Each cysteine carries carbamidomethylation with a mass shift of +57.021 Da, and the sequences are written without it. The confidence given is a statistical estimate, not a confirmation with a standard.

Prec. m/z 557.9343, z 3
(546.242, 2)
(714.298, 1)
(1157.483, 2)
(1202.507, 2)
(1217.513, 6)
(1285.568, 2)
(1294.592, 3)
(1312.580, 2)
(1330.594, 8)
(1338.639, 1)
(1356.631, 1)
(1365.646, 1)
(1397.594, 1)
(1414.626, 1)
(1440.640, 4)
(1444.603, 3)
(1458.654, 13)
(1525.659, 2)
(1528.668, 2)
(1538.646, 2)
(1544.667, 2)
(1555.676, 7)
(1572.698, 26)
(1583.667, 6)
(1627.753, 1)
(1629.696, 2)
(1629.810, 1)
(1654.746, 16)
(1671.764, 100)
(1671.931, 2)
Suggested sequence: VNQIGSVTESLQACK plus a potassium ion in place of a proton (+37.956 Da), site not determined
Match confidence: 90%
Alternative assignments: -
Marked peaks:
(546.242, 2) = unassigned
(714.298, 1) = unassigned
(1157.483, 2) = unassigned
(1202.507, 2) = unassigned
(1217.513, 6) = y11
(1285.568, 2) = unassigned
(1294.592, 3) = b12
(1312.580, 2) = y12-H2O
(1330.594, 8) = y12
(1338.639, 1) = unassigned
(1356.631, 1) = unassigned
(1365.646, 1) = unassigned
(1397.594, 1) = unassigned
(1414.626, 1) = unassigned
(1440.640, 4) = y13-H2O
(1444.603, 3) = unassigned
(1458.654, 13) = y13
(1525.659, 2) = b14
(1528.668, 2) = unassigned
(1538.646, 2) = unassigned
(1544.667, 2) = unassigned
(1555.676, 7) = y14-NH3
(1572.698, 26) = y14
(1583.667, 6) = unassigned
(1627.753, 1) = unassigned
(1629.696, 2) = unassigned
(1629.810, 1) = unassigned
(1654.746, 16) = unassigned
(1671.764, 100) = precursor
(1671.931, 2) = unassigned

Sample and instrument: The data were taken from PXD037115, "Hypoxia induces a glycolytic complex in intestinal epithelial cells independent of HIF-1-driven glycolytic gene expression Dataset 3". Material from Homo sapiens was analysed. Conditions of this sample: strain: Caco-2; material: cells. Proteins were subjected to digestion with trypsin. The experiment used Q Exactive as its mass spectrometer. These are deconvoluted peaks, so an ion of higher charge, the precursor included, can appear at its 1+ m/z.